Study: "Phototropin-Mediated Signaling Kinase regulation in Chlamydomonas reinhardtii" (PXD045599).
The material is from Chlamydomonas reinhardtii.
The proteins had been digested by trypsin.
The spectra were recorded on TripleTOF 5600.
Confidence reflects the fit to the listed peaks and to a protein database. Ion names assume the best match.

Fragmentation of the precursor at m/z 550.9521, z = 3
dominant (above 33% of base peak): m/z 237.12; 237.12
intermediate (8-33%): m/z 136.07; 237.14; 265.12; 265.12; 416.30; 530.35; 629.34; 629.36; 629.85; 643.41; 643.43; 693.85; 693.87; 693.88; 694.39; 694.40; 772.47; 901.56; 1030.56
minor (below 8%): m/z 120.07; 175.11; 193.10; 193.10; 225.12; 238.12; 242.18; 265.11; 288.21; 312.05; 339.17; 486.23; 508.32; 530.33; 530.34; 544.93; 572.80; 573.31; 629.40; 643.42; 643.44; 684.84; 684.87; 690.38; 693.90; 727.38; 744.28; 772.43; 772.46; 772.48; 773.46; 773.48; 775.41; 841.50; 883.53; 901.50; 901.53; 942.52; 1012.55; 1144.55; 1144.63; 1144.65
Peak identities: 416.30 y3, 530.34 y4, 643.42 y5, 772.47 y6, 901.50 y7, 1030.56 y8, 572.80 y9++, 629.34 y10++, 693.87 y11++, 265.12 b2, 1012.55 y8-H2O, 684.87 y11-H2O++, 237.12 a2
ID: TYELNEEEINKLR
Assignment confidence: 0.99
PTMs: none
Molecular formula: C71H115N19O26
Monoisotopic mass: 1649.8261 Da
Error: +5.1 ppm
Matched intensity: 34%
Bonds covered: 9 of 12
Protein: Uncharacterized protein (CHLRE_12g493950v5, A8JDP6)
Taxon: Chlamydomonas reinhardtii
Residues whose order the peaks leave open: T1-Y2, K11-R13